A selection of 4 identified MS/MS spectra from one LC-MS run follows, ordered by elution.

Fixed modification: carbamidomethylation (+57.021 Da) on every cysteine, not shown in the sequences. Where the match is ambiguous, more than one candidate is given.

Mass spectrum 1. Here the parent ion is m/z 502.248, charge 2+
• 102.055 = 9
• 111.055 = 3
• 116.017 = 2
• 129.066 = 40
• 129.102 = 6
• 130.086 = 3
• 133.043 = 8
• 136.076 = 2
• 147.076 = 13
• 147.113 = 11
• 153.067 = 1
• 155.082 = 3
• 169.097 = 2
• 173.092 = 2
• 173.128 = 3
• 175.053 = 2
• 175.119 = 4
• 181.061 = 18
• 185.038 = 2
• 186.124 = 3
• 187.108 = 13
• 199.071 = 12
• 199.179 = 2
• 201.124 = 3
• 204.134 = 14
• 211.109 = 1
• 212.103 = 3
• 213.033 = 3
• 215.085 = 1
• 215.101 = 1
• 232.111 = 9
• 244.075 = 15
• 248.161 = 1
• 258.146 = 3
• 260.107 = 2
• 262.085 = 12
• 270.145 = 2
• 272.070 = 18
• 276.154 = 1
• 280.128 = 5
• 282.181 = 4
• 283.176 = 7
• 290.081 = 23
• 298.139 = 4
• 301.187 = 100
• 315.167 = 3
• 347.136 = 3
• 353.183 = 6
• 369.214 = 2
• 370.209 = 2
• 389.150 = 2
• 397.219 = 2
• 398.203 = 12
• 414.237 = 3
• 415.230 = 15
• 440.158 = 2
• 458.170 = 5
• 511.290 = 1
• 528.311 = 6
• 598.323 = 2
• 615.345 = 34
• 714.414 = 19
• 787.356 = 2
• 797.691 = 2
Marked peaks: 147.11 is y1 +K, 204.13 is y2 +G, 301.19 is y3 +P, 415.23 is y4 +N, 528.31 is y5 +L, 615.35 is y6 +S, 714.41 is y7 +V, 290.08 is b2 +(+42.01)-SC, 389.15 is b3 +V, 129.10 is y1-18, 130.09 is y1-17, 186.12 is y2-18, 187.11 is y2-17, 283.18 is y3-18, 397.22 is y4-18, 398.20 is y4-17, 511.29 is y5-17, 598.32 is y6-17, 272.07 is b2-18, 458.17 is b4-18, 102.06 is a1, 262.09 is a2, 155.08 is int. PG, 173.13 is int. SL-28, 201.12 is int. SL, 212.10 is int. NP, 232.11 is int. CV-28, 260.11 is int. CV, 315.17 is int. SLN, 347.14 is int. CVS, 414.24 is int. VSLN, 133.04 is imm(C(cam))
Likeliest peptide: (+42.01)-SCVSLNPGK (almost certain)
Bond coverage: 7 of 8; Protein: Macrophage mannose receptor 1 (MRC1, P22897); Precursor neutral mass: 1002.481 Da; Stretches of unproven order: S1-C2

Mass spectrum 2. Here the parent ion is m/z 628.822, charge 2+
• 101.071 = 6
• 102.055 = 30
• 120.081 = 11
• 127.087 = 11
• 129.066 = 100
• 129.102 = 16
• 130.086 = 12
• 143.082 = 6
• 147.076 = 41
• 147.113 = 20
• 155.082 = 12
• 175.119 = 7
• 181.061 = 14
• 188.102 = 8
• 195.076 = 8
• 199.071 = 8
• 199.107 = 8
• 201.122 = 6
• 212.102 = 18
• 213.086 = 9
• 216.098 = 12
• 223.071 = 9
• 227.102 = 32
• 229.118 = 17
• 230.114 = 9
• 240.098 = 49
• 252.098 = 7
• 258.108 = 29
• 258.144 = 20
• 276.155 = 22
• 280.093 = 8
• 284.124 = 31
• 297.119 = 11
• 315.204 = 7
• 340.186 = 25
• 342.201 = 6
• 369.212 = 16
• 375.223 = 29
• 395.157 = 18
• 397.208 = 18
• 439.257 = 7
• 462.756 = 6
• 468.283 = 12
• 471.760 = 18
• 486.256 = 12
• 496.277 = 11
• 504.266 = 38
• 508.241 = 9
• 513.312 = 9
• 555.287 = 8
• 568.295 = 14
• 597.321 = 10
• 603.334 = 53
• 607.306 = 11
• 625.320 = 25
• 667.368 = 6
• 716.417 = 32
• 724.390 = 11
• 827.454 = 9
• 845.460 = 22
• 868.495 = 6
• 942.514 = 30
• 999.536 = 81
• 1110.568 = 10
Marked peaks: 147.11 is y1 +K, 276.16 is y2 +E, 375.22 is y3 +V, 504.27 is y4 +E, 603.33 is y5 +V, 716.42 is y6 +I, 845.46 is y7 +E, 942.51 is y8 +P, 471.76 is y8(2+), 999.54 is y9 +G, 258.11 is b2 +(+42.01)-SQ, 129.10 is y1-18, 130.09 is y1-17, 258.14 is y2-18, 486.26 is y4-18, 827.45 is y7-18, 462.76 is y8-18(2+), 1110.57 is y10-17, 240.10 is b2-18, 297.12 is b3-18, 395.16 is b4-17, 102.06 is a1, 230.11 is a2, 127.09 is int. GP-28, 155.08 is int. GP, 199.11 is int. PE-28, 201.12 is int. VE-28, 227.10 is int. PE, 229.12 is int. VE, 284.12 is int. GPE, 340.19 is int. PEI, 342.20 is int. EIV, 397.21 is int. GPEI, 439.26 is int. PEIV, 568.30 is int. PEIVE, 667.37 is int. PEIVEV, 101.07 is imm(Q)
Likeliest peptide: (+42.01)-SQGPEIVEVEK (almost certain)
Bond coverage: 9 of 10; Protein: Macrophage mannose receptor 1 (MRC1, P22897); Precursor neutral mass: 1255.629 Da; Stretches of unproven order: S1-Q2

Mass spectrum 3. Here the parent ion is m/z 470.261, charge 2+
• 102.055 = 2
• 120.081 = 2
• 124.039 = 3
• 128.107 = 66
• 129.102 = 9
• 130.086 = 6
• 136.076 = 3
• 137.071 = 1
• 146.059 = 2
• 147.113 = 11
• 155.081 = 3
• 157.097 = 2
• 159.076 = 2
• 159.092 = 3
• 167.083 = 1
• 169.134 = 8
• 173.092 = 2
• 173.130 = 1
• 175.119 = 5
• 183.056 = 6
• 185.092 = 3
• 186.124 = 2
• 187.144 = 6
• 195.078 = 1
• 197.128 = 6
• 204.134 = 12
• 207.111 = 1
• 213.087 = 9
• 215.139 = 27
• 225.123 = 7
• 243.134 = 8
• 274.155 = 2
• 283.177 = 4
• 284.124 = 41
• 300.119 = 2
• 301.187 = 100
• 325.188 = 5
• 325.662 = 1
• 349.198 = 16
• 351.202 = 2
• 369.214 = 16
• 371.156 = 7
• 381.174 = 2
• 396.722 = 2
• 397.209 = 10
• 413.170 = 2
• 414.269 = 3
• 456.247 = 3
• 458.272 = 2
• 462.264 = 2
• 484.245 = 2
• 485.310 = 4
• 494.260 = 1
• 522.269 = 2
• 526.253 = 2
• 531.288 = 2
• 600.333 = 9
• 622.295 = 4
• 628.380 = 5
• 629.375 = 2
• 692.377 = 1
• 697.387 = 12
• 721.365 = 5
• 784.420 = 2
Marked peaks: 147.11 is y1 +K, 204.13 is y2 +G, 301.19 is y3 +P, 414.27 is y4 +I, 485.31 is y5 +A, 600.33 is y6 +D, 697.39 is y7 +P, 349.20 is y7(2+), 784.42 is y8 +S, 243.13 is b2 +(+42.01)-LS, 526.25 is b5 +PDA, 129.10 is y1-18, 130.09 is y1-17, 186.12 is y2-18, 283.18 is y3-18, 225.12 is b2-18, 128.11 is a1, 215.14 is a2, 155.08 is int. PG, 157.10 is int. SP-28, 167.08 is int. SP-18, 185.09 is int. SP, 213.09 is int. PD, 284.12 is int. PDA, 300.12 is int. SPD, 371.16 is int. SPDA, 397.21 is int. PDAI, 494.26 is int. PDAIP
Likeliest peptide: (+42.01)-LSPDAIPGK (almost certain)
Bond coverage: 8 of 8; Protein: Fatty acid synthase (FASN, P49327); Precursor neutral mass: 938.507 Da; Stretches of unproven order: none

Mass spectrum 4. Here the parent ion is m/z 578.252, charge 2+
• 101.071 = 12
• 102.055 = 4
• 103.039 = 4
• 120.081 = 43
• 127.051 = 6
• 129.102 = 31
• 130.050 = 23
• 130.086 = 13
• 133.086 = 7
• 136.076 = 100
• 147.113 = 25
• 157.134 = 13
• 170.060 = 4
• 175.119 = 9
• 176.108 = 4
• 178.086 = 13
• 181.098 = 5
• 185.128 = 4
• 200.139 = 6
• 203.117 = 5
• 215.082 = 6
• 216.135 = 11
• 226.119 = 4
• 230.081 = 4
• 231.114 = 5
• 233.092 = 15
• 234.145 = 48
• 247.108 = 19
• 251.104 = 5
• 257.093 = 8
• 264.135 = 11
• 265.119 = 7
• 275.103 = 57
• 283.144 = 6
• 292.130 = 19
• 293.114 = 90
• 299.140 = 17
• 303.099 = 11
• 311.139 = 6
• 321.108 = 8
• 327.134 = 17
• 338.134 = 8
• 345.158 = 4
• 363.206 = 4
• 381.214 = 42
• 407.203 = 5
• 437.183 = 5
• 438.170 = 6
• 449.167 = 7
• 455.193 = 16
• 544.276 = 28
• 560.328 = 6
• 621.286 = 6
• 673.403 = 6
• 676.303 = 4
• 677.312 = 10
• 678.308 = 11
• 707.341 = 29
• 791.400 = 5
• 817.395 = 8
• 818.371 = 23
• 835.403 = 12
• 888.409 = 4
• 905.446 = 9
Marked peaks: 147.11 is y1 +K, 234.15 is y2 +S, 381.21 is y3 +F, 544.28 is y4 +Y, 707.34 is y5 +Y, 835.40 is y6 +Q, 321.11 is b2 +(+42.01)-DY, 449.17 is b3 +Q, 129.10 is y1-18, 130.09 is y1-17, 216.14 is y2-18, 363.21 is y3-18, 817.40 is y6-18, 818.37 is y6-17, 303.10 is b2-18, 130.05 is a1, 293.11 is a2, 264.14 is int. YQ-28, 283.14 is int. YF-28, 292.13 is int. YQ, 299.14 is int. YY-28, 311.14 is int. YF, 327.13 is int. YY, 455.19 is int. YQY, 101.07 is imm(Q), 120.08 is imm(F), 136.08 is imm(Y)
Likeliest peptide: (+42.01)-DYQYYFSK (almost certain)
Bond coverage: 6 of 7; Protein: Macrophage mannose receptor 1 (MRC1, P22897); Precursor neutral mass: 1154.489 Da; Stretches of unproven order: D1-Y2

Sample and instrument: The sample originates from Homo sapiens. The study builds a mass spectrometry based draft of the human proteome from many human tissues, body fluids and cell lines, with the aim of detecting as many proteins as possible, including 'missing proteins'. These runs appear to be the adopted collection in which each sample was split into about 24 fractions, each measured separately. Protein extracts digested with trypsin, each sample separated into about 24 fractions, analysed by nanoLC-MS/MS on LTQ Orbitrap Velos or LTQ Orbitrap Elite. The sample was digested using trypsin. Ion dissociation was performed by HCD.